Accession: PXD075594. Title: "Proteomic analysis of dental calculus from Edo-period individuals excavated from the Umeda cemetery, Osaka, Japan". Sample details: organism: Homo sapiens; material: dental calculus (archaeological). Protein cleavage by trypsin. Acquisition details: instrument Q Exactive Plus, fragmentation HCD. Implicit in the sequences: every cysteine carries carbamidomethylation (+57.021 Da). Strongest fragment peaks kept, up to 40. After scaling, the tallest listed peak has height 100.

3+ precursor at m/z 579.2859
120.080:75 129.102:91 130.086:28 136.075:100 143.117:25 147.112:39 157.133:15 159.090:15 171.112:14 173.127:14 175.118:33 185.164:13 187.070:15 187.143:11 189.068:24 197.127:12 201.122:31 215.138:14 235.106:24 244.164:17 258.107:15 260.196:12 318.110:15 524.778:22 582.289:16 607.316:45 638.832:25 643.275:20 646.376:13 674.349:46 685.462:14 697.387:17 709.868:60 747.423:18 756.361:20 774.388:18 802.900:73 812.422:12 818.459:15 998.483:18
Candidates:
#1 MGQ[Deamidated]AALDRLGN[Deamidated]GEFVR | very high
Modified residues: deamidation on Q3 and deamidation on N11
Molecular formula: C73H118N22O25S
Error: -0.0 ppm
Intensity explained: 47%
Bonds covered: 9 of 15
Observed mass: 1734.836 Da
Stretches of unproven order: R8-N11, G12-V15
Fragment assignments:
120.080 75 immonium F
129.102 91 n/a
130.086 28 n/a
136.075 100 n/a
143.117 25 int. LG-CO
147.112 39 n/a
157.133 15 n/a
159.090 15 n/a
171.112 14 int. LG
173.127 14 n/a
175.118 33 y1+
185.164 13 n/a
187.070 15 int. GQ[Deamidated]
187.143 11 n/a
189.068 24 b2+
197.127 12 n/a
201.122 31 n/a
215.138 14 n/a
235.106 24 n/a
244.164 17 n/a
258.107 15 int. GQ[Deamidated]A
260.196 12 n/a
318.110 15 b3+
524.778 22 y9++
582.289 16 y10++
607.316 45 y5+
638.832 25 y11++
643.275 20 n/a
646.376 13 n/a
674.349 46 y12++
685.462 14 n/a
697.387 17 n/a
709.868 60 y13++
747.423 18 n/a
756.361 20 n/a
774.388 18 y14++
802.900 73 y15++
812.422 12 n/a
818.459 15 n/a
998.483 18 n/a